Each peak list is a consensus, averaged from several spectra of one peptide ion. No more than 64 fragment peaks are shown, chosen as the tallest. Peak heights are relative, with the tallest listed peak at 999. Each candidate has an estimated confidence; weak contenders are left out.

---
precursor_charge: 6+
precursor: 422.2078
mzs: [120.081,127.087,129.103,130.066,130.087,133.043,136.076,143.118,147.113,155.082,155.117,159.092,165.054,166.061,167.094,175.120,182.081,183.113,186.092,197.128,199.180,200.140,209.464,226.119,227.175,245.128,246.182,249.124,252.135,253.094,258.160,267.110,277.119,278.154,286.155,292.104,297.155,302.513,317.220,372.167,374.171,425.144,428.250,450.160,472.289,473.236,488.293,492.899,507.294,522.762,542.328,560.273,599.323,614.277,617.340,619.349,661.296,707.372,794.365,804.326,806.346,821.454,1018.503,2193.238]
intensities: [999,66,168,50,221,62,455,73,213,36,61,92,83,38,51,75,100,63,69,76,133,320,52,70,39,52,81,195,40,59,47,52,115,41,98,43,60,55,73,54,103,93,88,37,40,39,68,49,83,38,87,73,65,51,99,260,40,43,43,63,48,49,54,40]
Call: FEAYHWHVIHEIDGHDPQAVK
Match probability: 0.90
Modified residues: none
Chemical formula: C117H162N32O32
Calculated monoisotopic mass: 2527.2033 Da
Source protein: Transketolase 2 (tktB, P33570)
What each peak is: 120.081 is F immonium | 129.103 is y1-H2O | 130.087 is y1-NH3 | 136.076 is Y immonium | 147.113 is y1 | 159.092 is W immonium | 226.119 is internal PQ | 246.182 is y2 | 249.124 is a2 | 253.094 is internal HD | 267.110 is internal HE | 277.119 is b2 | 297.155 is internal PQA | 317.220 is y3 | 372.167 is internal AYH | 425.144 is internal DGHD | 428.250 is y4-NH3 | 542.328 is y5 | 560.273 is internal HWHV

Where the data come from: Derived from Escherichia coli. Method used for fragmentation: HCD.